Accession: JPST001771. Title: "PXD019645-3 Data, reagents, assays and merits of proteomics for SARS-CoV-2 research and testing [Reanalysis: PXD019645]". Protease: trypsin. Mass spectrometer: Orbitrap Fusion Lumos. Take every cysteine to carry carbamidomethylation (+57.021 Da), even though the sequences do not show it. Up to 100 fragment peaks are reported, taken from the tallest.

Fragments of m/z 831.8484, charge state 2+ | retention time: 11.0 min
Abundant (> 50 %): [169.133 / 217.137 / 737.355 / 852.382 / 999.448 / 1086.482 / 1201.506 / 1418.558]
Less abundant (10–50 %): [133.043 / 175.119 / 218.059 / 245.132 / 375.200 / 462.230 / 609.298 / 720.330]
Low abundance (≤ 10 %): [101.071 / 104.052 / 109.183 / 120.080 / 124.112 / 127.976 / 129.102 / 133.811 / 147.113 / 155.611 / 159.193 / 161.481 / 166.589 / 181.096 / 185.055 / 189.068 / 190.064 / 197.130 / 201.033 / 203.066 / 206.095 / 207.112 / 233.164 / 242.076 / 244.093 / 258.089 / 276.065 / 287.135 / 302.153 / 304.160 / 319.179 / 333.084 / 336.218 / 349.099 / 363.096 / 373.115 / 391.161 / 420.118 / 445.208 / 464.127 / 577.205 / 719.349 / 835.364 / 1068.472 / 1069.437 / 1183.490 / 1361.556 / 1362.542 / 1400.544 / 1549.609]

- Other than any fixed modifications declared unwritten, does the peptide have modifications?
  No, there is none to report.

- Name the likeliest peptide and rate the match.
  LMGCDSFDQFSAER
Confidence: confident, 99%

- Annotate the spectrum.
  y1+ (175.12); y2+ (304.16); y3+ (375.20); y4+ (462.23); y5+ (609.30); y6+ (737.36); y7+ (852.38); y8+ (999.45); y9+ (1086.48); y10+ (1201.51); y11+ (1361.56); y12+ (1418.56); y13+ (1549.61); b2+ (245.13); b3+ (302.15); b5+ (577.21); y2-NH3+ (287.14); y4-NH3+ (445.21); y6-H2O+ (719.35); y6-NH3+ (720.33); y7-NH3+ (835.36); y9-H2O+ (1068.47); y10-H2O+ (1183.49); y12-H2O+ (1400.54); a2+ (217.14); int. DS-H2O (185.06); int. MG (189.07); int. GC-CO (190.06); int. DS (203.07); int. GC (218.06); int. DQ (244.09); int. CD (276.07); int. GCD (333.08); int. MGC (349.10); int. CDS (363.10); int. FDQ (391.16); int. GCDS (420.12); int. MGCD (464.13); Imm-Q (101.07); Imm-M (104.05); Imm-F (120.08); Imm-C(cam) (133.04)

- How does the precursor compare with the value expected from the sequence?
  Calculation gives m/z 831.8480, hence an error of +0.5 ppm.

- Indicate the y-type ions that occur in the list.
  y1, y2, y3, y4, y5, y6, y7, y8, y9, y10, y11, y12 and y13.

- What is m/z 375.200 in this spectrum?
  The ion y3+ gives the peak at m/z 375.200; it corresponds to the last 3 residues (AER), charge 1+.

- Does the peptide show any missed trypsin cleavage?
  Zero missed sites.